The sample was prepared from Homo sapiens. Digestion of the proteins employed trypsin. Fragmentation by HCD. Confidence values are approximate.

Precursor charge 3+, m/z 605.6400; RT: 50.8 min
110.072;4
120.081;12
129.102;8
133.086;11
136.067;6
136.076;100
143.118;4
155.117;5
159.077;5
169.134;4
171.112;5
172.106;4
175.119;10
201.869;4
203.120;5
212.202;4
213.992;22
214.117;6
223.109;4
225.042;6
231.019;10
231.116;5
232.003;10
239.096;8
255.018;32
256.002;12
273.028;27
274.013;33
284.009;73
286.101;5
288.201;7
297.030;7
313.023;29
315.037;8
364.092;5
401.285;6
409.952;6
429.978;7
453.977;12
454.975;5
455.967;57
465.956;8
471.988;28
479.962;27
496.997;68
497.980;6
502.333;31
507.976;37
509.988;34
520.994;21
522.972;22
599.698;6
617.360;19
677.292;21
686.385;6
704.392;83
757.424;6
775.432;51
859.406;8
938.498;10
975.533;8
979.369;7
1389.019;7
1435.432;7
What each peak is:
| m/z | ion |
|---|---|
| 175.119 | y1 +R |
| 288.201 | y2 +I |
| 401.285 | y3 +L |
| 502.333 | y4 +T |
| 617.360 | y5 +D |
| 704.392 | y6 +S |
| 775.432 | y7 +A |
| 938.498 | y8 +Y |
| 171.112 | b2 +LG |
| 677.292 | b6 |
| 686.385 | y6-H2O |
| 757.424 | y7-H2O |
| 859.406 | b8-H2O |
| 143.118 | a2 |
| 136.076 | immonium Y |
Match: LGMM(ox)IDLSYASDTLIR, 55% or LGM(ox)MIDLSYASDTLIR, 45%
Protein: Dipeptidase 3 (DPEP3, Q9H4B8)
Residues: 261-276
Protein's organism: Homo sapiens
Neutral mass: 1813.898 Da